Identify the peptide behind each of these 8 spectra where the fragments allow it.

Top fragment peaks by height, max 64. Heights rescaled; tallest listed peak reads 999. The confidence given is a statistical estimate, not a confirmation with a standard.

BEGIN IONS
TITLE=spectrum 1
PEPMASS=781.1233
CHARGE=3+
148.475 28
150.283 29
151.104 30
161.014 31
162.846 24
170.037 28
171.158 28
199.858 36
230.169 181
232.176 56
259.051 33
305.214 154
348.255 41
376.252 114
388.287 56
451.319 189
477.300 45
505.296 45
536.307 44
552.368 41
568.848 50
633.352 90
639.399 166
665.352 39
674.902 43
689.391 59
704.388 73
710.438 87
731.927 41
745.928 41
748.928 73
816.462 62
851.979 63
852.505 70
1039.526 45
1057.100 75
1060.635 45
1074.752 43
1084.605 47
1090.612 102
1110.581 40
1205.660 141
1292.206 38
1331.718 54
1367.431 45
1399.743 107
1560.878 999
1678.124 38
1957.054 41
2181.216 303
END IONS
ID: (+304.21)-AEQAK(+304.21)E(-18.01)EIAAASTK(+304.21), 0.45 / (+304.21)-AEQAK(+304.21)EE(-18.01)IAAASTK(+304.21), 0.45
These differ only in where the modification sits.
What each peak is, assuming the first: 451.319 is y1, 552.368 is y2, 639.399 is y3, 710.438 is y4, 852.505 is y6, 1205.660 is y9, 376.252 is b1, 505.296 is b2, 633.352 is b3, 704.388 is b4, 568.848 is b5 2+, 1560.878 is b9, 816.462 is b10 2+, 851.979 is b11 2+, 348.255 is a1, 477.300 is a2, 305.214 is cleaved tag

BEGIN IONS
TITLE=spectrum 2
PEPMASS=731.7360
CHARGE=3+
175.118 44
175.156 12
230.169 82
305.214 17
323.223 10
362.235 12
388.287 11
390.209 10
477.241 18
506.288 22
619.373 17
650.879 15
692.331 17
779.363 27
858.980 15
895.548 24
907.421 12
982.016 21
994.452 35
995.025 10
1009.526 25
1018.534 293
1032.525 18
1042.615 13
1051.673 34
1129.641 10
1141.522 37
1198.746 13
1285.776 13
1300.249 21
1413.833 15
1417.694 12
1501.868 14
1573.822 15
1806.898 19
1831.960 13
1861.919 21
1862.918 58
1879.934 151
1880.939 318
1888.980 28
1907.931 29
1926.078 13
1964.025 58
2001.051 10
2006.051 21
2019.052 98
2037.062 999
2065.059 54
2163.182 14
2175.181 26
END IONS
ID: (+304.21)-GGSIK(+304.21)FSQSSQSSQR with an M+1 precursor, 0.90
What each peak is: 175.118 is y1, 390.209 is y3, 477.241 is y4, 692.331 is y6, 779.363 is y7, 907.421 is y8, 994.452 is y9, 1141.522 is y10, 1573.822 is y11, 362.235 is b1, 506.288 is b3, 619.373 is b4, 1051.673 is b5, 1198.746 is b6, 1285.776 is b7, 1413.833 is b8, 2001.051 is b14-NH3, 305.214 is cleaved tag

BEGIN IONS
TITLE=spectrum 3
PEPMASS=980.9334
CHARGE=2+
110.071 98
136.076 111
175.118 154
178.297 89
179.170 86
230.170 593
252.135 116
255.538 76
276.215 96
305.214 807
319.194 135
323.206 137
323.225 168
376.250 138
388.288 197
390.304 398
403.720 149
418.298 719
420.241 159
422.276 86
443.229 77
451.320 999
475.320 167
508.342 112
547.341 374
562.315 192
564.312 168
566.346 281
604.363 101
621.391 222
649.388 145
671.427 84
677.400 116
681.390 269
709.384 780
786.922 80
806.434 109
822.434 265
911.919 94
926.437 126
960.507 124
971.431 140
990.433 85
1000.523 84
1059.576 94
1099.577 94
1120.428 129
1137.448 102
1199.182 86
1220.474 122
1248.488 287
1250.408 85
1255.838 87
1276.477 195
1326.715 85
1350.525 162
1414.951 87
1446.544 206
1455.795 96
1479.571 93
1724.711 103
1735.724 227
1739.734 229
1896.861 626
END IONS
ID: [+304.2071]-LEGW[+31.9898]C[+45.9877]C[+45.9877]QM[+15.9949]DK[+304.2071], 0.40
What each peak is: 451.320 is y1, 566.346 is y2, 990.433 is y5, 418.298 is b1, 547.341 is b2, 604.363 is b3, 822.434 is b4, 971.431 is b5, 1120.428 is b6, 1248.488 is b7, 649.388 is y3-CH4SO, 926.437 is y5-CH4SO, 1350.525 is y8-CH4SO, 1479.571 is y9-CH4SO, 1446.544 is b9-CH4SO, 390.304 is a1, 305.214 is cleaved tag

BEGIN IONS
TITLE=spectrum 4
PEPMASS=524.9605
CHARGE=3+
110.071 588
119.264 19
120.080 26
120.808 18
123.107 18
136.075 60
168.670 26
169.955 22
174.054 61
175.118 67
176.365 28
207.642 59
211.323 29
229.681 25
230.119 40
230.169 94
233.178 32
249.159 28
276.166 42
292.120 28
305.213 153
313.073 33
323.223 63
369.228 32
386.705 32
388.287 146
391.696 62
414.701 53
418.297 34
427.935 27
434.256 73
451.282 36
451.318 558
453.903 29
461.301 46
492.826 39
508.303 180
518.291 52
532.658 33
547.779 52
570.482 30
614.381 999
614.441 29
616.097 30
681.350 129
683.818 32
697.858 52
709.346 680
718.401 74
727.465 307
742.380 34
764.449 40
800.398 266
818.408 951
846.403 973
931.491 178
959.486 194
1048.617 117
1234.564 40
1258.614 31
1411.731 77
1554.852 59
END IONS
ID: (+304.21)-EGW(+31.99)HLYK(+304.21), 0.90
What each peak is: 451.318 is y1, 614.381 is y2, 727.465 is y3, 434.256 is b1, 709.346 is b3, 846.403 is b4, 959.486 is b5, 414.701 is b4-H2O 2+, 681.350 is a3, 818.408 is a4, 931.491 is a5, 110.071 is immonium H, 136.075 is immonium Y, 305.213 is cleaved tag

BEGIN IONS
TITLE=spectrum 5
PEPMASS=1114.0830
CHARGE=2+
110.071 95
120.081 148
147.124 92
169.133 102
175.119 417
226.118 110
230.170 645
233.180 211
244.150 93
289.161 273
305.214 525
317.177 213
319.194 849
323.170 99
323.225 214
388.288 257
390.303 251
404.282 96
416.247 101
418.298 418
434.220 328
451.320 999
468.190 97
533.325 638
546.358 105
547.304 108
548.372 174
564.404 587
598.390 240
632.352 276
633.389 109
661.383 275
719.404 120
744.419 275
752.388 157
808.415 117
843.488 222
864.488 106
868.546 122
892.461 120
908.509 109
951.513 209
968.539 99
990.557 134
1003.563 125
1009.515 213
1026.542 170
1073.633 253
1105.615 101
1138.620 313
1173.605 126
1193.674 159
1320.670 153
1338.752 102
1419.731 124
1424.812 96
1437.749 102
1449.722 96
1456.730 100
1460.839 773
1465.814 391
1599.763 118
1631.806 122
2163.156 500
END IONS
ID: (+304.21)-LDQM(+15.99)VFFW(+31.99)EDIK(+304.21), 0.85
What each peak is: 451.320 is y1, 564.404 is y2, 1026.542 is y5, 1173.605 is y6, 1320.670 is y7, 418.298 is b1, 533.325 is b2, 661.383 is b3, 808.415 is b4, 1009.515 is y5-NH3, 744.419 is b4-CH4SO, 843.488 is b5-CH4SO, 990.557 is b6-CH4SO, 1599.763 is b10-CH4SO, 390.303 is a1, 633.389 is a3, 120.081 is immonium F, 305.214 is cleaved tag

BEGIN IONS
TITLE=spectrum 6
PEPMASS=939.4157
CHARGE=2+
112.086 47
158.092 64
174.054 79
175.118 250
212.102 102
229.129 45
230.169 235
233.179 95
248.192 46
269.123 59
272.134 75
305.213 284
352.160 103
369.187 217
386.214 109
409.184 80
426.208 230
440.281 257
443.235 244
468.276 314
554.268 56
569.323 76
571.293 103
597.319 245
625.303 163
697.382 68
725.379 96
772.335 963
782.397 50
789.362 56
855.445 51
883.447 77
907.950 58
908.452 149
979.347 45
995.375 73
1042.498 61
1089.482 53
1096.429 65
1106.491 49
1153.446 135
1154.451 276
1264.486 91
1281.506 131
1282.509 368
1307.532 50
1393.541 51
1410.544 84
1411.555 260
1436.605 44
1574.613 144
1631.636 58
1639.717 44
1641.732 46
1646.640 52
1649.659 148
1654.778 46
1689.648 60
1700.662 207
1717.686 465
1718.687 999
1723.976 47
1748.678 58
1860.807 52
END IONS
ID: [+304.2071]-YEQGTGC[+45.9877]W[+31.9898]QGPNR, 0.40
What each peak is: 175.118 is y1, 386.214 is y3, 443.235 is y4, 571.293 is y5, 789.362 is y6, 995.375 is y8, 1096.429 is y9, 1153.446 is y10, 1281.506 is y11, 1410.544 is y12, 468.276 is b1, 597.319 is b2, 725.379 is b3, 782.397 is b4, 883.447 is b5, 1307.532 is b8, 158.092 is y1-NH3, 272.134 is y2-NH3, 369.187 is y3-NH3, 426.208 is y4-NH3, 554.268 is y5-NH3, 772.335 is y6-NH3, 1264.486 is y11-NH3, 440.281 is a1, 569.323 is a2, 697.382 is a3, 855.445 is a5, 212.102 is internal PN, 269.123 is internal GPN, 112.086 is immonium R-NH3, 305.213 is cleaved tag

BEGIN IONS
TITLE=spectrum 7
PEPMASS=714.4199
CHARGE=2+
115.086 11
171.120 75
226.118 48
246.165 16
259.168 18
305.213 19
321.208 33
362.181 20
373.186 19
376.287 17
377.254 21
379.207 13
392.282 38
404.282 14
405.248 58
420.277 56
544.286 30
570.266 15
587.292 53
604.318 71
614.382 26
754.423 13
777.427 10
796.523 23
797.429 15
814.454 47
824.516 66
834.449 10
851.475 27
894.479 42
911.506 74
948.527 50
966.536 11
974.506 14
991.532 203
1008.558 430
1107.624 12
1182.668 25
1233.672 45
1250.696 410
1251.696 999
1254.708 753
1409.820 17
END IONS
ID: no confident match

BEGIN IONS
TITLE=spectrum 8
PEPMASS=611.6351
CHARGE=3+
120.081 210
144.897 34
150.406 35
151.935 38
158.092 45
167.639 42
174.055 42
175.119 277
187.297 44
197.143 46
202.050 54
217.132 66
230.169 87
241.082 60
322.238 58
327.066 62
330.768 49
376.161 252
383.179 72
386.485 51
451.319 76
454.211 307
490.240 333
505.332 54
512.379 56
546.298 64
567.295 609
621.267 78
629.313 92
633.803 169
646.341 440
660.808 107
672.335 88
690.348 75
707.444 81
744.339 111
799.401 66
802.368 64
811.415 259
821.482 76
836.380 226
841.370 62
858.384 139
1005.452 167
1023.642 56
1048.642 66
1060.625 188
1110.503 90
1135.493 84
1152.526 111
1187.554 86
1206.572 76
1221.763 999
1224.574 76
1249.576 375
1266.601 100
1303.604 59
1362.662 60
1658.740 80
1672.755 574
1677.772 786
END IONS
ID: [+304.2071]-C[+45.9877]LPFFNDRPW[+31.9898]R, 0.40
What each peak is: 175.119 is y1, 490.240 is y3, 646.341 is y4, 1266.601 is y9, 633.803 is y9 2+, 690.348 is y10 2+, 454.211 is b1, 567.295 is b2, 811.415 is b4, 1187.554 is b7, 672.335 is b8 2+, 158.092 is y1-NH3, 376.161 is y2-NH3, 629.313 is y4-NH3, 744.339 is y5-NH3, 858.384 is y6-NH3, 1005.452 is y7-NH3, 1152.526 is y8-NH3, 1249.576 is y9-NH3, 1362.662 is y10-NH3, 621.267 is internal PFFND, 120.081 is immonium F

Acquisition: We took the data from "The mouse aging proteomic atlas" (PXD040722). The sample comes from Mus musculus. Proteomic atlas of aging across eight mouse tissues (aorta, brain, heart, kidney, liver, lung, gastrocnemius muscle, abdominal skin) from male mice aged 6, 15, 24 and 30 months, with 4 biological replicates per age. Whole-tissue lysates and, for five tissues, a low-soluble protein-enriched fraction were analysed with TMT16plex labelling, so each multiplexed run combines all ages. Peptides were produced with trypsin as the protease. Instrument used: Orbitrap Fusion Lumos.